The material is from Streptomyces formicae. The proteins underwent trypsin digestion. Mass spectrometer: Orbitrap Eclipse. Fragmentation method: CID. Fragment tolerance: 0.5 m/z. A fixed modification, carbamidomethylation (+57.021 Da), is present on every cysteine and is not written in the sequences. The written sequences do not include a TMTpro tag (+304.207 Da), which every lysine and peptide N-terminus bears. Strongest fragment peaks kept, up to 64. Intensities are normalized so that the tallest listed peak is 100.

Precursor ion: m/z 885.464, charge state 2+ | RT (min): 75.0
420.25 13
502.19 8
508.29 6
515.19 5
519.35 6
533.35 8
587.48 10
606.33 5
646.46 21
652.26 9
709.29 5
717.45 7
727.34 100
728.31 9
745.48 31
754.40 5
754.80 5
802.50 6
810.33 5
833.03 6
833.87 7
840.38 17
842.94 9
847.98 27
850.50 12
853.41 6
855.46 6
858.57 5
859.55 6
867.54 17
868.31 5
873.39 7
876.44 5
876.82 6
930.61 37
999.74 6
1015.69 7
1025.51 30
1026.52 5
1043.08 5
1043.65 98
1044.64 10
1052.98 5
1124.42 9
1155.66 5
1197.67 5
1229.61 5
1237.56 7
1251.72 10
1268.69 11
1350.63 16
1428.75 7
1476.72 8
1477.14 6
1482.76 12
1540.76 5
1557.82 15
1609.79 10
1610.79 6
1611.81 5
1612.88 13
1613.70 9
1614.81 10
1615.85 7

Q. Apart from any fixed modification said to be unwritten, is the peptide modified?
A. The answer is no.

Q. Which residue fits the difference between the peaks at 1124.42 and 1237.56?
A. The difference is 113.14, which corresponds to leucine or isoleucine (L/I), residue mass 113.08.

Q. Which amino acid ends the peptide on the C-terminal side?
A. Glycine, written G.

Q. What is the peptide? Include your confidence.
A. DILVGQLPGACEHG
Posterior probability: 99%

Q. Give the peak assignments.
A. 502.19: y4, 727.34: y7, 840.38: y8, 1025.51: y10, 1124.42: y11, 1237.56: y12, 1350.63: y13, 420.25: b1, 533.35: b2, 646.46: b3, 745.48: b4, 802.50: b5, 930.61: b6, 1043.65: b7, 1197.67: b9, 1268.69: b10, 1428.75: b11, 1557.82: b12, 847.98: b13++, 709.29: y7-H2O, 515.19: b2-H2O, 1251.72: b10-NH3, 1540.76: b12-NH3, 717.45: a4, 1015.69: a7, 876.44: precursor-H2O++, 728.31: y7 M+1, 1026.52: y10 M+1, 1044.64: b7 M+1

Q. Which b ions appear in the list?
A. b1, b2, b3, b4, b5, b6, b7, b9, b10, b11, b12 and b13.

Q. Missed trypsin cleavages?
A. Missed cleavages: none.

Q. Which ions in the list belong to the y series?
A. y4, y7, y8, y10, y11, y12 and y13.